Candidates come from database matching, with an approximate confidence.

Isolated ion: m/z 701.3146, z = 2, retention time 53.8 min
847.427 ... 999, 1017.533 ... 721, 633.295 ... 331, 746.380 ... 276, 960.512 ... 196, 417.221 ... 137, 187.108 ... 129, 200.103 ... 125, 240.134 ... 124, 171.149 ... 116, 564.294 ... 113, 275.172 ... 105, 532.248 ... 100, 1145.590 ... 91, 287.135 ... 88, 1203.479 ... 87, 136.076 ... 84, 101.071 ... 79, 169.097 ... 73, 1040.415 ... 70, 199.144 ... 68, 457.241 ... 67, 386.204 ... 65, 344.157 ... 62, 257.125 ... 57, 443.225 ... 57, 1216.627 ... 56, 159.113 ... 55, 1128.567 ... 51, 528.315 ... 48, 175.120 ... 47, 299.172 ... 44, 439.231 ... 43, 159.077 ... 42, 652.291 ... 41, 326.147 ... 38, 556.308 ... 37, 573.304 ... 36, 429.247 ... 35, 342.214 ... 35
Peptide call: VVYGDTDSVMC[+57.0215]R (prob. 0.90)
Mods: carbamidomethylation on C11; Calculated monoisotopic mass: 1400.6064 Da; Share of listed intensity explained: 10%; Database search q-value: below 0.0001; Species: Mus musculus
Assignments: immonium Y at 136.076, a2 at 171.149, y1 at 175.120, b2 at 199.144, y5 at 652.291, y9 at 1040.415, y10 at 1203.479

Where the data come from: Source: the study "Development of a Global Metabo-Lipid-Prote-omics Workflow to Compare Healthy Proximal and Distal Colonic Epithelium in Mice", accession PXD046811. Species sampled: Mus musculus. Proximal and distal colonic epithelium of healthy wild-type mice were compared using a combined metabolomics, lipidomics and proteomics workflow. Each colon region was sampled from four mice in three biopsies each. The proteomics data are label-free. Experimental condition: genotype: wild type; health: healthy. Cleaved with trypsin. Acquisition: HCD on Q Exactive HF-X.